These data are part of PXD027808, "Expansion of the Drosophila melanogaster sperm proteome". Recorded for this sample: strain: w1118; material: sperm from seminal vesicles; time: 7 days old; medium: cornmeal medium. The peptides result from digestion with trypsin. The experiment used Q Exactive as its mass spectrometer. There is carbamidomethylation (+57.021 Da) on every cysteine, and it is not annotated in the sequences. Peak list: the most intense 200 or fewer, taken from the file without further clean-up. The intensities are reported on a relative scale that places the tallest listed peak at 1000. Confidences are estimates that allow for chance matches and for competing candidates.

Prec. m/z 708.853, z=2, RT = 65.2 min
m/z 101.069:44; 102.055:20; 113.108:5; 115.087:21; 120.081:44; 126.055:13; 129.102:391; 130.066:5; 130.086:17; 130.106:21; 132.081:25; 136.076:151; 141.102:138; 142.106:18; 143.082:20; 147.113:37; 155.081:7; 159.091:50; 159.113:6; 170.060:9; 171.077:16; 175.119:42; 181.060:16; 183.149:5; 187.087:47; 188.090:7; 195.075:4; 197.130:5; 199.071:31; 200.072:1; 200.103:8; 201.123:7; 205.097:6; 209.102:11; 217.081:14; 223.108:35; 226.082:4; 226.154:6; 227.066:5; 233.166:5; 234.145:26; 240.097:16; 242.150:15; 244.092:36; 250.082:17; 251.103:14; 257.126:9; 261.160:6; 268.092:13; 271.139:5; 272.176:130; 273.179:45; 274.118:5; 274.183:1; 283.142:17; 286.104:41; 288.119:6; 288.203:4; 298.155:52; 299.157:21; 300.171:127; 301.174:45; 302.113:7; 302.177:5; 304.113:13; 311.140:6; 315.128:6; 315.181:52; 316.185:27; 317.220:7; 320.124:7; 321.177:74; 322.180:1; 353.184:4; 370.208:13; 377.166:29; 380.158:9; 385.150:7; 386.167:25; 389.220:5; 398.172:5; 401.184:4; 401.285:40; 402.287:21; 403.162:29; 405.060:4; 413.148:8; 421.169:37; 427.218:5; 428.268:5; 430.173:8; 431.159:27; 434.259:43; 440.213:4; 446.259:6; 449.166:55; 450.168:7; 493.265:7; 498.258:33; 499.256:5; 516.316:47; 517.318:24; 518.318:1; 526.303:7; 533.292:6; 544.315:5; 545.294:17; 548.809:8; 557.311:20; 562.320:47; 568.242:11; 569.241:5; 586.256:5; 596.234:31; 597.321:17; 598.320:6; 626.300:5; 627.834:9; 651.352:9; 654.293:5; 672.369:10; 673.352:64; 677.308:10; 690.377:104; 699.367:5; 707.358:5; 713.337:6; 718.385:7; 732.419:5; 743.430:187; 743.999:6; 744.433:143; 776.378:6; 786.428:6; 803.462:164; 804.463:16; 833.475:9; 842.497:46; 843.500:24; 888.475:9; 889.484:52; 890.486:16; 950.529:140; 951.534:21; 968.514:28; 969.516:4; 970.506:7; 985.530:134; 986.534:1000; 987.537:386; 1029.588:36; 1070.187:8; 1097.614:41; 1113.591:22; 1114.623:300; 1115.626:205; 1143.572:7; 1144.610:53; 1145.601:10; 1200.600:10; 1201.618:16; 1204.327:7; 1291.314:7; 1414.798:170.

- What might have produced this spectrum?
  ESSYFLQQLSSK, 0.99

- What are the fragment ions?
  102.055 a1
120.081 immonium F
129.102 y1-H2O
130.086 y1-NH3
130.106 y1-H2O isotope
136.076 immonium Y
147.113 y1
199.071 b2-H2O
200.072 b2-H2O isotope
217.081 b2
234.145 y2
286.104 b3-H2O
304.113 b3
321.177 y3
322.180 y3 isotope
370.208 LQQ internal
380.158 SYF-H2O internal
389.220 FLQ internal
398.172 SYF internal
434.259 y4
449.166 b4-H2O
450.168 b4-H2O isotope
545.294 y5-NH3
562.320 y5
596.234 b5-H2O
672.369 y6-H2O
673.352 y6-NH3
690.377 y6
786.428 y7-NH3
803.462 y7
804.463 y7 isotope
950.529 y8
951.534 y8 isotope
1113.591 y9

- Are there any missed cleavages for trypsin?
  Zero.

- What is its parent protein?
  AT17959p (CG15128, Q8MSN1), residues 258 to 269 (other genes whose proteins hold it: 1).

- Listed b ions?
  b2 and b3.

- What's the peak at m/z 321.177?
  The signal at m/z 321.177 is annotated y3: the last 3 residues (SSK), charge 1+.